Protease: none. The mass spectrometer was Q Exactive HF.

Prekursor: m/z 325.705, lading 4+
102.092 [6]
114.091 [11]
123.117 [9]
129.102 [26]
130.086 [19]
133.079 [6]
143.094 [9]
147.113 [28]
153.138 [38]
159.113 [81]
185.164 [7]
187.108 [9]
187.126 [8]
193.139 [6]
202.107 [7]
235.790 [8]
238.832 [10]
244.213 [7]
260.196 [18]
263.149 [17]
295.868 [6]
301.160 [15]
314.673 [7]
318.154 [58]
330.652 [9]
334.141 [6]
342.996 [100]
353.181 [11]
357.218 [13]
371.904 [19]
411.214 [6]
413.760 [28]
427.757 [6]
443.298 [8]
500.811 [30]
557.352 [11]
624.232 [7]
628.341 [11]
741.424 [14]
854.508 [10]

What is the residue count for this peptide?
11 residues in total.

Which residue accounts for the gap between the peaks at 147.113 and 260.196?
The step is 113.083; leucine or isoleucine (L/I) has residue mass 113.084 and matches it.

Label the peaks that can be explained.
m/z 129.102: y1-H2O
m/z 130.086: y1-NH3
m/z 147.113: y1
m/z 159.113: a2
m/z 187.108: b2
m/z 260.196: y2
m/z 295.868: y7+++
m/z 371.904: y9+++
m/z 443.298: y7++
m/z 500.811: y8++
m/z 557.352: y9++

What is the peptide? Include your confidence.
SVIDRKDLIIK, very strong, 99%

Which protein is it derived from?
SUMO-interacting motif-containing protein 1 (SIMC1, Q8NDZ2), residues 791 to 801.

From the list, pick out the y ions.
y1, y2, y7, y8 and y9.

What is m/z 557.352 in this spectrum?
m/z 557.352 is identified as y9++, representing the last 9 residues (IDRKDLIIK), charge 2+.

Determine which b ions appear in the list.
b2.